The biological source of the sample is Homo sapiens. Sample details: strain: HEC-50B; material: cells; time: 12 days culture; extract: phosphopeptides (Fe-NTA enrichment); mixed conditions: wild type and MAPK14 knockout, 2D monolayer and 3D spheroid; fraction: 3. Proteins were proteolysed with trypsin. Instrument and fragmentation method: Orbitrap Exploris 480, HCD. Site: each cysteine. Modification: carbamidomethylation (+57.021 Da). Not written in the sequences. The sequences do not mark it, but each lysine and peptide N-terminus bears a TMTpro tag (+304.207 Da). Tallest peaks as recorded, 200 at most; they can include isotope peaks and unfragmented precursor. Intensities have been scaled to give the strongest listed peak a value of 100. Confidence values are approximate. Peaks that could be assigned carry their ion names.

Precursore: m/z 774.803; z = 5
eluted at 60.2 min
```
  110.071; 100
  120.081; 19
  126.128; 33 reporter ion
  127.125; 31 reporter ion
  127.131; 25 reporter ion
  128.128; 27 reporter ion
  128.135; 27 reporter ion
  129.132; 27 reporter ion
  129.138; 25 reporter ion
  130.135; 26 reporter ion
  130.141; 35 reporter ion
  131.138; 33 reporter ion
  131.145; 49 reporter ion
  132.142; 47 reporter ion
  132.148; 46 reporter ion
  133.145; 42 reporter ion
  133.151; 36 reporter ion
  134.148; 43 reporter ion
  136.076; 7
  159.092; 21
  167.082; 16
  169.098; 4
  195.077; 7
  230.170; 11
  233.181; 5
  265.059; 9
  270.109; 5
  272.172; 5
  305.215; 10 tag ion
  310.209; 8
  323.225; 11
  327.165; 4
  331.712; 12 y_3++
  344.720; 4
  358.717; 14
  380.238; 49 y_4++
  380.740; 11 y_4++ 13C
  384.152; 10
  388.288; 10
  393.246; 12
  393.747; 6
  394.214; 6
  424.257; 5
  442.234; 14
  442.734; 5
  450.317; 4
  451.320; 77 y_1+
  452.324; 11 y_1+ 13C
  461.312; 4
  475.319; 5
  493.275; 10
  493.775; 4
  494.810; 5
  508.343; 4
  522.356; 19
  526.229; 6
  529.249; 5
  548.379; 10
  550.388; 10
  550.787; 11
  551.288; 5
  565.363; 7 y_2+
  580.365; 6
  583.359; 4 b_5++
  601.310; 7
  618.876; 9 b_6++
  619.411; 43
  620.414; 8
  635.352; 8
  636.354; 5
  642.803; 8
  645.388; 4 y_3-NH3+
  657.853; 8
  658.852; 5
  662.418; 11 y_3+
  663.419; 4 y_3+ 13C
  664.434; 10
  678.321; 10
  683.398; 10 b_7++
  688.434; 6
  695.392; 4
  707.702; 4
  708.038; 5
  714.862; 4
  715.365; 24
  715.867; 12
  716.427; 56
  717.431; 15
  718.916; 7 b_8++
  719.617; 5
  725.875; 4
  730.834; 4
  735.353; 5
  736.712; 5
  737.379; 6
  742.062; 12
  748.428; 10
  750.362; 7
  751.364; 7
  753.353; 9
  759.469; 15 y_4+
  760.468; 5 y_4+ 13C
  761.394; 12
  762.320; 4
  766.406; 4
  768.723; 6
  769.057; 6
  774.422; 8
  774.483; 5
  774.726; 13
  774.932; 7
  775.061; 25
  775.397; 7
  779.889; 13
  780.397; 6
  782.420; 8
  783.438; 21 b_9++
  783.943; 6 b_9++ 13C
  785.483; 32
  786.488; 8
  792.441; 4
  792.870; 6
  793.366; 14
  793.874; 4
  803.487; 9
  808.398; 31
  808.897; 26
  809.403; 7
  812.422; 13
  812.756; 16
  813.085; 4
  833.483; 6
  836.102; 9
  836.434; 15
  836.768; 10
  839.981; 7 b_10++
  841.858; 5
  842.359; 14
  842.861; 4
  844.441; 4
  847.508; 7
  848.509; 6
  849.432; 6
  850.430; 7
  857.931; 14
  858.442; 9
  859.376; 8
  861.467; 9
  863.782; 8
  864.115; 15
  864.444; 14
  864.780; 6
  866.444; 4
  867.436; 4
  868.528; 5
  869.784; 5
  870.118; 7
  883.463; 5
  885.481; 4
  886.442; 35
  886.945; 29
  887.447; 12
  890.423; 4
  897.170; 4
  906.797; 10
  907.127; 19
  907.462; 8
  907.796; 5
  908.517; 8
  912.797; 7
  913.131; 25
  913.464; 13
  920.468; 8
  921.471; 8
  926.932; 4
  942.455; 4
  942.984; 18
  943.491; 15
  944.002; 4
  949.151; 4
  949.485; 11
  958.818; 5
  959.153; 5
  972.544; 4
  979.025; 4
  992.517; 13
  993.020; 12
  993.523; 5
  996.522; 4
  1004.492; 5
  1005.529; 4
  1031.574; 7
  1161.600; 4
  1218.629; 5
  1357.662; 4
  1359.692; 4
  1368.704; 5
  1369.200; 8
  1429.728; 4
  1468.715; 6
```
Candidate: GKEELAEAEIIKDS[+79.9663]PDS[+79.9663]PEPPNK (confidence 0.90); alternatively RPTPNDDTLDEGVGLVHSNIATEHIPS[+79.9663]PAK picked at isotope +1 (confidence 0.05)
More than one peptide fits the precursor and some of the fragments.
Modifications: phosphorylation on S14 and phosphorylation on S17
Elemental formula: C139[13C]28H275N31[15N]8O59P2
Calculated mass: 3868.9895 Da
Share of listed intensity explained: 34%
Backbone bonds with an ion: 10 of 22
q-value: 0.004
Source protein: Integrator complex subunit 13 (INTS13, Q9NVM9)
Residues: 610-632
Order taken from the database: G1-L5, I11-E19